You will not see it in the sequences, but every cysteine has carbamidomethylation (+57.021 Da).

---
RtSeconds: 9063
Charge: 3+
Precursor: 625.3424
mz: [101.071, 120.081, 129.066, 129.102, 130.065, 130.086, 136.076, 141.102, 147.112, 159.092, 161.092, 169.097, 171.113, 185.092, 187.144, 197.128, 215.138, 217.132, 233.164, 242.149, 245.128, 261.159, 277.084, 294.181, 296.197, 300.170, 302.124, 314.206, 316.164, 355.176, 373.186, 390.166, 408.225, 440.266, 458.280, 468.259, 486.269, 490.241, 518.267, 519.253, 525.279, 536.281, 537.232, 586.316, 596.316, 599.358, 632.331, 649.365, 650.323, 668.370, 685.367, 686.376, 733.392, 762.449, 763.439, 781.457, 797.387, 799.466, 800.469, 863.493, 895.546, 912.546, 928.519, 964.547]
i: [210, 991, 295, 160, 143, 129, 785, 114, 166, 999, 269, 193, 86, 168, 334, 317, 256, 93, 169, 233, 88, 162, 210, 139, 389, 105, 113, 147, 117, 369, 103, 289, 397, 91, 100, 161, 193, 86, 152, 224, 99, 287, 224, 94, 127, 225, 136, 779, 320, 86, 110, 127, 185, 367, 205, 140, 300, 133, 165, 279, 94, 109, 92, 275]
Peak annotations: 147.112 -> y(1), 294.181 -> y(2), 408.225 -> y(3), 536.281 -> y(4), 649.365 -> y(5), 762.449 -> y(6), 863.493 -> y(7), 964.547 -> y(8), 799.466 -> y(13)++, 277.084 -> b(2), 390.166 -> b(3), 537.232 -> b(4), 650.323 -> b(5), 797.387 -> b(6), 129.102 -> y(1)-H2O, 130.086 -> y(1)-NH3, 518.267 -> y(4)-H2O, 519.253 -> y(4)-NH3, 632.331 -> y(5)-NH3, 733.392 -> b(6)-CH4SO, 101.071 -> immonium Q, 120.081 -> immonium F
Top candidate: M[Oxidation]ELFLFLTTILQNFK
Est. probability: 0.99
PTMs: oxidation on M1
Precursor error: -0.3 ppm
Matched intensity: 43%
Bonds covered: 13 of 14
Neutral mass: 1873.005 Da
Order taken from the database: M1-E2

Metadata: Source species: Mus musculus. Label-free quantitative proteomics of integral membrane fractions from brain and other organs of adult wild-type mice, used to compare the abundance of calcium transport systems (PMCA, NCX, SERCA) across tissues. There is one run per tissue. Sample conditions: genotype: wild type; material: intestine; extract: integral membrane fraction (carbonate-extracted); time: adult. Peptides were generated by digestion with trypsin.